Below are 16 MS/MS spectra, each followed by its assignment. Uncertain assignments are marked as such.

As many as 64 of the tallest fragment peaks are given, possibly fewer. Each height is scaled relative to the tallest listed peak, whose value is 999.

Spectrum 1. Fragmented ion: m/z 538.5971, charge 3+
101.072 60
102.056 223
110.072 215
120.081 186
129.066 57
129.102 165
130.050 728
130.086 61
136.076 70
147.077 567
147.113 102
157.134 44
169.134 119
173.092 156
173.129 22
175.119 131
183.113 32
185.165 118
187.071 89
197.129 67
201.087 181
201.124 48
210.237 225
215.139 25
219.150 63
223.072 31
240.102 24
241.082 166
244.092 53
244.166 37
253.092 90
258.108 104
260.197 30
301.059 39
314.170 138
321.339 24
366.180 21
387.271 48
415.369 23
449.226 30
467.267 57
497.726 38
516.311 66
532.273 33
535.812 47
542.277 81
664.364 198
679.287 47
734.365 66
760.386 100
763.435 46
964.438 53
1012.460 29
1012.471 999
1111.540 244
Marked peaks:
  147.077 y1
  532.273 b4
  760.386 b6
  449.226 b7²⁺
  1012.471 b8
  1111.540 b9
  734.365 b13²⁺
  129.066 y1-H2O
  130.050 y1-NH3
  258.108 y2-H2O
  187.071 GE internal
  244.092 GGE internal
  253.092 DH internal
  366.180 LDH internal
  101.072 Q immonium
  102.056 E immonium
  110.072 H immonium
Best hit: RMLMLDHDVLGGEQ (confident)
Measured neutral mass: 1612.769 Da
Stretches of unproven order: R1-M4, L5-D6, L10-E13

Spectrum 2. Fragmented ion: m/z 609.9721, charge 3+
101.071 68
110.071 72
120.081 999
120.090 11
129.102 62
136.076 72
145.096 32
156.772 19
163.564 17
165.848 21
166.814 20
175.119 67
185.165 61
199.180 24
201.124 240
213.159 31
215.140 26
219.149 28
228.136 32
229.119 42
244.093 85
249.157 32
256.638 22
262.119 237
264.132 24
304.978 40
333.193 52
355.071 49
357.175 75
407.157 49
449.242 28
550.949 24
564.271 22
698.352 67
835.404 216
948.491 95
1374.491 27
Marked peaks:
  175.119 y1
  698.352 y6
  835.404 y7
  948.491 y8
  262.119 b3
  185.165 VL-CO internal
  201.124 LD-CO internal
  213.159 VL internal
  229.119 LD internal
  244.093 DQ internal
  357.175 LDQ internal
  407.157 DQY internal
  101.071 Q immonium
  110.071 H immonium
  120.081 F immonium
  136.076 Y immonium
Best hit: GGFVLDQYIHTYSATR (fairly confident)
Measured neutral mass: 1826.894 Da
Stretches of unproven order: G1-F3, V4-Y8, T11-T15

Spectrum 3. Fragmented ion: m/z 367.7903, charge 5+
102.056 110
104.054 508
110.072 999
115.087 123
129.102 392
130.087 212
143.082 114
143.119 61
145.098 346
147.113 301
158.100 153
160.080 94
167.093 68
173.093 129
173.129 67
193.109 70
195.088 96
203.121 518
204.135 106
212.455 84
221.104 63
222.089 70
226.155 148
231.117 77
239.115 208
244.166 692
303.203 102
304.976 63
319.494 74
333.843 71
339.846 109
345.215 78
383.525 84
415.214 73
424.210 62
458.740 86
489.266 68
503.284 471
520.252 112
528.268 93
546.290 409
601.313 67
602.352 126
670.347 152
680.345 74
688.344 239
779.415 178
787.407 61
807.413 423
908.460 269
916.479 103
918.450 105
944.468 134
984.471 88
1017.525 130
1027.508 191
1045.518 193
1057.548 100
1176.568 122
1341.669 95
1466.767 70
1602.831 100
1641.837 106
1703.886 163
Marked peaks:
  147.113 y1
  244.166 y2
  345.215 y3
  546.290 y5
  489.266 y13³⁺
  1602.831 y14
  1703.886 y15
  520.252 b9²⁺
  1176.568 b10
  129.102 y1-H2O
  130.087 y1-NH3
  226.155 y2-H2O
  528.268 y5-H2O
  779.415 y7-NH3
  102.056 E immonium
  104.054 M immonium
  110.072 H immonium
Best hit: MTHVLRGEDHISNTPK (confident)
Measured neutral mass: 1833.915 Da
Stretches of unproven order: V4-D9, S12-N13

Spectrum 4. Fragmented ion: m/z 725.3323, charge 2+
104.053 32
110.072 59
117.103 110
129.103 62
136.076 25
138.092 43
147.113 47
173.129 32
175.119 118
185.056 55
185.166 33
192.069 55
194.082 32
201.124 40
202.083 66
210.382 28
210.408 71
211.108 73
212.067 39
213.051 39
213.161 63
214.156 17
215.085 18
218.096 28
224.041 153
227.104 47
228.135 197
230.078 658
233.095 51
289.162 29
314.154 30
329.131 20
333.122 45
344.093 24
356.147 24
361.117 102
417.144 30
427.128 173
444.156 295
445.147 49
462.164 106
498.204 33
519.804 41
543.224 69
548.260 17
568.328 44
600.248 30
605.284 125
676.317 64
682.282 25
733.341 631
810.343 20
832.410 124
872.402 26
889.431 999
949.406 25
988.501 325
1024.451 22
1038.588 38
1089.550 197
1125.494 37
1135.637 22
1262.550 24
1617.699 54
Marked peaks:
  175.119 y1
  289.162 y2
  548.260 y4
  605.284 y5
  676.317 y6
  733.341 y7
  832.410 y8
  889.431 y9
  988.501 y10
  1089.550 y11
  230.078 b2
  361.117 b3
  462.164 b4
  872.402 y9-NH3
  212.067 b2-H2O
  213.051 b2-NH3
  344.093 b3-NH3
  444.156 b4-H2O
  543.224 b5-H2O
  600.248 b6-H2O
  202.083 a2
  333.122 a3
  173.129 TV-CO internal
  201.124 TV internal
  215.085 MT-H2O internal
  228.135 VGA internal
  233.095 MT internal
  104.053 M immonium
Best hit: DNMTVGVGAGQMNR (confident)
Measured neutral mass: 1448.650 Da
Stretches of unproven order: D1-N2, Q11-M12

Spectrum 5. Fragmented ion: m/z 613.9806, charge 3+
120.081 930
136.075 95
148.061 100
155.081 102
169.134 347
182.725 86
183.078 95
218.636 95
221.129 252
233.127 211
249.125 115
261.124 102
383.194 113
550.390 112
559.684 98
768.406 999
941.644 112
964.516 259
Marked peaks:
  768.406 y6
  964.516 y8
  183.078 b2-H2O
  221.129 FT-CO internal
  233.127 PY-CO internal
  249.125 FT internal
  261.124 PY internal
  120.081 F immonium
  136.075 Y immonium
Best hit: EADIQAFTPVPYYGIR (tentative)
Measured neutral mass: 1838.920 Da

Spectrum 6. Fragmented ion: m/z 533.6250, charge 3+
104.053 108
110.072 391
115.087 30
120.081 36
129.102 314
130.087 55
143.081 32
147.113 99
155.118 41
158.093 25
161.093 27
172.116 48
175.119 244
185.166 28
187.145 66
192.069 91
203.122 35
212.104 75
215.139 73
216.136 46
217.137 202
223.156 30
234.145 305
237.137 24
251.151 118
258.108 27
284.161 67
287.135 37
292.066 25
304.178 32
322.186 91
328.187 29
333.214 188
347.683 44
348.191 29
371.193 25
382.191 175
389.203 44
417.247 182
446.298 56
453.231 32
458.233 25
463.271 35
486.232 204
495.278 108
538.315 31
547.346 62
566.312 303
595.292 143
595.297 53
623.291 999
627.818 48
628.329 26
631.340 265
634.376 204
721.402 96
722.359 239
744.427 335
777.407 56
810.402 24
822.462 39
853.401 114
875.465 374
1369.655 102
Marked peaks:
  147.113 y1
  234.145 y2
  333.214 y3
  446.298 y4
  547.346 y5
  634.376 y6
  721.402 y7
  822.462 y8
  382.191 b3
  495.278 b4
  566.312 b5
  777.407 b7
  389.203 b7²⁺
  129.102 y1-H2O
  130.087 y1-NH3
  216.136 y2-H2O
  215.139 y4-NH3²⁺
  217.137 a2
  538.315 a5
  322.186 HLA internal
  104.053 M immonium
  110.072 H immonium
Best hit: MIHLAPNTSSTIVSK (confident)
Measured neutral mass: 1597.853 Da
Stretches of unproven order: M1-H3, P6-N7

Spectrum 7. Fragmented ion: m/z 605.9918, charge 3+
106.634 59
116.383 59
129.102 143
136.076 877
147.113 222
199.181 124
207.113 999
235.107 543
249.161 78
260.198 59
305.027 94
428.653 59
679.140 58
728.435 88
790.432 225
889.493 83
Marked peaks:
  147.113 y1
  260.198 y2
  790.432 y8
  889.493 y9
  235.107 b2
  129.102 y1-H2O
  207.113 a2
  136.076 Y immonium
Best hit: AYIITNNHVVEGASSLK (fairly confident)
Measured neutral mass: 1814.954 Da
Stretches of unproven order: A1-Y2, I3-H8, V10-S15

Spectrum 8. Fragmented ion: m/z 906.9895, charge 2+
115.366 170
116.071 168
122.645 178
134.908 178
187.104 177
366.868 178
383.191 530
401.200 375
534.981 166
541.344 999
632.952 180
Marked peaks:
  541.344 y5
  401.200 b4
  383.191 b4-H2O
Best hit: DLTAIAKEDSLDPVIGR (tentative)
Measured neutral mass: 1811.964 Da

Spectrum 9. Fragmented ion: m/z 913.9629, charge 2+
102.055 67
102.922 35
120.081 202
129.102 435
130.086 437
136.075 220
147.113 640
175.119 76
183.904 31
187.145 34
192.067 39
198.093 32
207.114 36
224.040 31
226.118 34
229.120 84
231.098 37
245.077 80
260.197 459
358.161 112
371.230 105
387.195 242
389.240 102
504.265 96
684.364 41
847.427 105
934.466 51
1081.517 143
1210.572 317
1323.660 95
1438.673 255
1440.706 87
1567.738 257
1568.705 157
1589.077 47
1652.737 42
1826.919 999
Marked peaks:
  147.113 y1
  260.197 y2
  389.240 y3
  504.265 y4
  1440.706 y12
  231.098 b2
  387.195 b3
  684.364 b6
  847.427 b7
  934.466 b8
  1081.517 b9
  1210.572 b10
  1323.660 b11
  1438.673 b12
  1567.738 b13
  129.102 y1-H2O
  130.086 y1-NH3
  371.230 y3-H2O
  1826.919 p
  229.120 LD internal
  245.077 DE internal
  358.161 ELD internal
  102.055 E immonium
  120.081 F immonium
  136.075 Y immonium
Best hit: TERPSIYSFELDEIK (confident)
Measured neutral mass: 1825.911 Da
Stretches of unproven order: T1-E2, P4-I6

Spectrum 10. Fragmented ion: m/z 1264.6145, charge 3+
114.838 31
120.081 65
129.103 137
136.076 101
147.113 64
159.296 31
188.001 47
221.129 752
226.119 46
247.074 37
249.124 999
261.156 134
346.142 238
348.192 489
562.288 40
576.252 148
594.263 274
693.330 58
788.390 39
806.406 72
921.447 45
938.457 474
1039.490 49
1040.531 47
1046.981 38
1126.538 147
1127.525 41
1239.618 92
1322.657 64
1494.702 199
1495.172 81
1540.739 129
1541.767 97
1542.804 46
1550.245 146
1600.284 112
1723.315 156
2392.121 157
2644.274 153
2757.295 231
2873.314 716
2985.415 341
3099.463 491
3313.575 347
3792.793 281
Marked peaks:
  147.113 y1
  261.156 y2
  938.457 y9
  1039.490 y10
  1126.538 y11
  1239.618 y12
  1540.739 y15
  2873.314 y26
  3099.463 y28
  1550.245 y28²⁺
  3313.575 y30
  249.124 b2
  348.192 b3
  594.263 b5
  693.330 b6
  806.406 b7
  1040.531 b17²⁺
  129.103 y1-H2O
  921.447 y9-NH3
  1541.767 y28-NH3²⁺
  576.252 b5-H2O
  788.390 b7-H2O
  221.129 a2
  247.074 MD internal
  346.142 VMD internal
  120.081 F immonium
  136.076 Y immonium
Best hit: TFVMDVLIDDLHFETFRGDGMIISTPTGSTAYNK (fairly confident)
Measured neutral mass: 3790.822 Da
Stretches of unproven order: T1-F2, D9-R17, G18-D19, G20-I22, P26-Y32

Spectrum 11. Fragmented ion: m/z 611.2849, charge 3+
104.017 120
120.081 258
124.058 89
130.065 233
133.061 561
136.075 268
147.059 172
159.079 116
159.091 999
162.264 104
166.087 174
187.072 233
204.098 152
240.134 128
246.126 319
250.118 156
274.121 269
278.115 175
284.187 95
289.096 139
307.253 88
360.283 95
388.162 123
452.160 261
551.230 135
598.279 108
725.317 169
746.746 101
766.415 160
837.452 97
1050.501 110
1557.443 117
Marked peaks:
  725.317 y6
  1050.501 b10
  120.081 F immonium
Best hit: TSQRSFAASNGQDFGMK (tentative)
Measured neutral mass: 1830.833 Da

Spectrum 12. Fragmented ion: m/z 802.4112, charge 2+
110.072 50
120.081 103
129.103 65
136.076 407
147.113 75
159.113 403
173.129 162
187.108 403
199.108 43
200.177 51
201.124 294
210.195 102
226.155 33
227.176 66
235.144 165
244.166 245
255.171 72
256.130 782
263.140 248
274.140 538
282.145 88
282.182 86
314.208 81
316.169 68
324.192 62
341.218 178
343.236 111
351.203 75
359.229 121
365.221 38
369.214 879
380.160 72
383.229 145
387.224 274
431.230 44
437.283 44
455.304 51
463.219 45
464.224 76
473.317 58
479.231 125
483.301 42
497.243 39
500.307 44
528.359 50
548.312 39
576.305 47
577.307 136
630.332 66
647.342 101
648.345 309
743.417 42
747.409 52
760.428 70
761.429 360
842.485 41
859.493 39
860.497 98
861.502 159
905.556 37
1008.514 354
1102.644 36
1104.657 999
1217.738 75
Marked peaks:
  147.113 y1
  1008.514 y9
  263.140 b2
  497.243 b4
  129.103 y1-H2O
  316.169 y2-NH3
  479.231 b4-H2O
  235.144 a2
  120.081 F immonium
  136.076 Y immonium
Best hit: VYFSVPSGSLSFWK (fairly confident)
Measured neutral mass: 1602.808 Da
Stretches of unproven order: V1-Y2, F3-S4, P6-W13

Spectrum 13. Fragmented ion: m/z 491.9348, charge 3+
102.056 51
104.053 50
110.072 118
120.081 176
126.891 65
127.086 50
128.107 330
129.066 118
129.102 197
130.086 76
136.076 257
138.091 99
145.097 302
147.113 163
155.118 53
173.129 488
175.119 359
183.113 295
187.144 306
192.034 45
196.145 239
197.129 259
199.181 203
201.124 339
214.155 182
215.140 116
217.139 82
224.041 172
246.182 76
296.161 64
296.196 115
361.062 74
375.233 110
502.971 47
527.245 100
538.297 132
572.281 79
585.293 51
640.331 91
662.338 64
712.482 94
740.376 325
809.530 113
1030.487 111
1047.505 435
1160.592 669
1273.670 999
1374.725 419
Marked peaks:
  175.119 y1
  1047.505 y8
  1160.592 y9
  1273.670 y10
  1374.725 y11
  201.124 b2
  572.281 y4-NH3
  1030.487 y8-NH3
  183.113 b2-H2O
  296.196 b3-H2O
  173.129 a2
  187.144 TL-CO internal
  197.129 TL-H2O internal
  215.140 TL internal
  102.056 E immonium
Best hit: VTLLSEEIERER (fairly confident)
Measured neutral mass: 1472.783 Da
Stretches of unproven order: S5-E11

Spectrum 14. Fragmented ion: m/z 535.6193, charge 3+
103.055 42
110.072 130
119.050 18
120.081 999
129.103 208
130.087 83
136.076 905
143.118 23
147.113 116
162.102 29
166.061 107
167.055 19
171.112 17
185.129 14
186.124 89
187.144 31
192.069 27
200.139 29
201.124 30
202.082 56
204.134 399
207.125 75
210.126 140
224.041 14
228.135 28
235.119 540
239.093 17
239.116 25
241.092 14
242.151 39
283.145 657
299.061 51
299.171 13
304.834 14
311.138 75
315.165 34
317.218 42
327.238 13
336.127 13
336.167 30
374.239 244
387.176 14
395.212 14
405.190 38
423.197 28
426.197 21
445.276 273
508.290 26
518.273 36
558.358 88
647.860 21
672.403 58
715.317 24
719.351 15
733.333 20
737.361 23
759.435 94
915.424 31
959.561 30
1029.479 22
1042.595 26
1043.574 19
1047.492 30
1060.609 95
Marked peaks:
  147.113 y1
  204.134 y2
  317.218 y3
  374.239 y4
  445.276 y5
  558.358 y6
  672.403 y7
  759.435 y8
  959.561 y10
  1060.609 y11
  647.860 y13²⁺
  311.138 b2
  733.333 b6
  1047.492 b9
  129.103 y1-H2O
  130.087 y1-NH3
  186.124 y2-H2O
  1042.595 y11-H2O
  1043.574 y11-NH3
  715.317 b6-H2O
  1029.479 b9-H2O
  283.145 a2
  143.118 GI-CO internal
  171.112 GI internal
  185.129 LA internal
  200.139 NL-CO internal
  201.124 SI internal
  202.082 SN internal
  207.125 PH-CO internal
  228.135 NL internal
  235.119 PH internal
  239.116 HT internal
  242.151 LAG internal
  299.171 NLA internal
  315.165 ISN internal
  336.167 PHT internal
  423.197 PHTS internal
  110.072 H immonium
  120.081 F immonium
  136.076 Y immonium
Best hit: FYPHTSISNLAGIGK (confident)
Measured neutral mass: 1603.836 Da
Stretches of unproven order: F1-Y2, P3-H4

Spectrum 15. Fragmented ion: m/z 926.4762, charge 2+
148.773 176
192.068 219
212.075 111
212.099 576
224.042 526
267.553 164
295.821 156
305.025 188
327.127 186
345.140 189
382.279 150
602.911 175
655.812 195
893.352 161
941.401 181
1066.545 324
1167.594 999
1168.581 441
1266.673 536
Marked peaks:
  1066.545 y11
  1167.594 y12
  1266.673 y13
  345.140 b4
  327.127 b4-H2O
Best hit: AGSEQLVTGSSQVSGGLFK (tentative)
Measured neutral mass: 1850.938 Da

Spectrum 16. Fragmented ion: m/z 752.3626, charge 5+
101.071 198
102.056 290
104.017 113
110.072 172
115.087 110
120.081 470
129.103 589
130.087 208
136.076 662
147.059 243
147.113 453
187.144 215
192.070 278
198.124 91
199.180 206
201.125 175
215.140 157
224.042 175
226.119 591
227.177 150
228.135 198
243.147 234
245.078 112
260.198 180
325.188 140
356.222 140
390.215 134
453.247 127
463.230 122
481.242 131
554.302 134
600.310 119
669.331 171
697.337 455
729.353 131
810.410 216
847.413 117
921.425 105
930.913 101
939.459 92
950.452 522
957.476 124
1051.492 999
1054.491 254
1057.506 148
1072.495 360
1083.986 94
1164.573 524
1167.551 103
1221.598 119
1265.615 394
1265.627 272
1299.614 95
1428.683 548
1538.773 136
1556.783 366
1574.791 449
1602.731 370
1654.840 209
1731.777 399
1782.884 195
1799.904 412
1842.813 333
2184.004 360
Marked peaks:
  147.113 y1
  260.198 y2
  554.302 y4
  669.331 y5
  950.452 y8
  1051.492 y9
  1164.573 y10
  1265.615 y11
  1428.683 y12
  1602.731 y13
  1731.777 y14
  2184.004 y18
  481.242 b4
  957.476 b8
  1072.495 b9
  1299.614 b11
  1574.791 b13
  1799.904 b15
  129.103 y1-H2O
  130.087 y1-NH3
  1842.813 y15-NH3
  921.425 y15-H2O²⁺
  1083.986 y18-NH3²⁺
  463.230 b4-H2O
  697.337 b6-H2O
  810.410 b7-H2O
  939.459 b8-H2O
  1054.491 b9-H2O
  1556.783 b13-H2O
  1782.884 b15-NH3
  102.056 a1
  453.247 a4
  187.144 TI-CO internal
  198.124 PQ-CO internal
  215.140 TI internal
  226.119 PQ internal
  228.135 IN internal
  243.147 NK internal
  245.078 ED internal
  325.188 PQV internal
  390.215 NKF internal
  101.071 Q immonium
  110.072 H immonium
  120.081 F immonium
  136.076 Y immonium
Best hit: ETIHSFLEDINKFPQVQEC[+71.0371]YTLTGSHDYMLK (fairly confident)
Measured neutral mass: 3756.777 Da

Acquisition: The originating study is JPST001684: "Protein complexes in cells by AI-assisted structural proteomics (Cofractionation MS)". Sample: Bacillus subtilis subsp. subtilis str. 168. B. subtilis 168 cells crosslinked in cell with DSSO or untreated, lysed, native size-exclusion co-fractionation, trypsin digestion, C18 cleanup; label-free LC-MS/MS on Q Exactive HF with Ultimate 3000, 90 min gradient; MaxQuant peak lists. The sample was digested using trypsin.